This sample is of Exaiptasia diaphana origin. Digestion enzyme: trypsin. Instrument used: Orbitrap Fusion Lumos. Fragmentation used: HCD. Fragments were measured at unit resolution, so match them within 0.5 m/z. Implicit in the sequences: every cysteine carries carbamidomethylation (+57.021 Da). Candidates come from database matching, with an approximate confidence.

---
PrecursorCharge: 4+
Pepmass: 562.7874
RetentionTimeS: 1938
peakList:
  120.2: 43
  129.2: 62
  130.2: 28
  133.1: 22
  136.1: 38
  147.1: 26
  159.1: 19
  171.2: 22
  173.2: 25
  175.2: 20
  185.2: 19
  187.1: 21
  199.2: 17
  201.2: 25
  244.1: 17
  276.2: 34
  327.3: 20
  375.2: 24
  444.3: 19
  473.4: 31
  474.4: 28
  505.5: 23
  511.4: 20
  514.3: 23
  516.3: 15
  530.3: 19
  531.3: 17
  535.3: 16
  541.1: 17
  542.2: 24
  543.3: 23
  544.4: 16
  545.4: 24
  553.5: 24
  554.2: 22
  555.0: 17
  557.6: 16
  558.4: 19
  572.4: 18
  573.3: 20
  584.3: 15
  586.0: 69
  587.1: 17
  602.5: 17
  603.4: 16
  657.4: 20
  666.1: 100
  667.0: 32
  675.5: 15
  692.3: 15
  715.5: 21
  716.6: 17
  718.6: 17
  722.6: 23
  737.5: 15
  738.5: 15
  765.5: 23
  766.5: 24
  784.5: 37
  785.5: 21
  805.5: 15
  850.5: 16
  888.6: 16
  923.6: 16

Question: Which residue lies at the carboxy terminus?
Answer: That is lysine (K).

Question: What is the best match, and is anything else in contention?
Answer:
1. FQVVEDSLCSGNKPDVPTKK	confident

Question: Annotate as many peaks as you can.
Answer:
- y1, 147.1
- y4, 473.4
- y5, 572.4
- y7, 784.5
- y11^2, 586.0
- y12^2, 666.1
- y13^2, 722.6
- b2, 276.2
- b3, 375.2
- b16^2, 888.6
- y1-H2O, 129.2
- parent-H2O^4, 558.4
- F immonium, 120.2
- y7 iso1, 785.5

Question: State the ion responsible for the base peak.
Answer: At m/z 666.1 the ion is y12^2, which denotes the last 12 residues (CSGNKPDVPTKK), charge 2+.

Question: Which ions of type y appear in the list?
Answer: y1, y4, y5, y7, y11, y12 and y13.